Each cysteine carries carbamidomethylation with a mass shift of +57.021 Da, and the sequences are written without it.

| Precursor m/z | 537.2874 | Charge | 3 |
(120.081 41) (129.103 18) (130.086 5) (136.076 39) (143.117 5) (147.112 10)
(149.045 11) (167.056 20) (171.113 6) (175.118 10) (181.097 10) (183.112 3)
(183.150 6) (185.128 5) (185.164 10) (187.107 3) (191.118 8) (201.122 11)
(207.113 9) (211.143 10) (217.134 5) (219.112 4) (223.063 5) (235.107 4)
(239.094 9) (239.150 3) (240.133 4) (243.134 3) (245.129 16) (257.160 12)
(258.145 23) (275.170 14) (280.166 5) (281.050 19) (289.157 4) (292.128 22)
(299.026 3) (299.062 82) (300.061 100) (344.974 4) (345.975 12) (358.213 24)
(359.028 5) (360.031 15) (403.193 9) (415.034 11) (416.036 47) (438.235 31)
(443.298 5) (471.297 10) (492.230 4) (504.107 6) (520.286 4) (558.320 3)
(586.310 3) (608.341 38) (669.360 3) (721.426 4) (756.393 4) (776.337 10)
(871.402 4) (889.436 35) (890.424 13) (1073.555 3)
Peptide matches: {"IPFISESDLAVYQK": "99%"}
Modified residues: none
Theoretical neutral mass: 1608.8399 Da
Share of listed intensity explained: 38%
Cleavages seen: 10 of 13
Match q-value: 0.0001
Species: Verticillium dahliae
Measured neutral mass: 1608.840 Da
Peaks accounted for:
* 120.081 = imm. F
* 129.103 = y1-18
* 130.086 = y1-17
* 136.076 = imm. Y
* 147.112 = y1
* 183.150 = a2
* 211.143 = b2
* 257.160 = y2-18
* 258.145 = y2-17
* 275.170 = y2
* 358.213 = b3
* 438.235 = y3
* 471.297 = b4
* 558.320 = b5
* 608.341 = y5
* 669.360 = b6-18
* 721.426 = y6
* 756.393 = b7-18
* 889.436 = b8
* 1073.555 = b10

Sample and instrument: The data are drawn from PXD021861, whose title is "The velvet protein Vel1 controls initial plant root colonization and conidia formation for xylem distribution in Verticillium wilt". Biological source: Verticillium dahliae JR2. The sample: strain: JR2; material: mycelium; medium: potato dextrose medium; time: 72 h growth; extract: GFP-Trap affinity pull-down. The digesting enzyme was trypsin. The instrument in this experiment was Q Exactive HF. Fragment peaks have been charge-reduced to 1+ wherever their charge could be determined.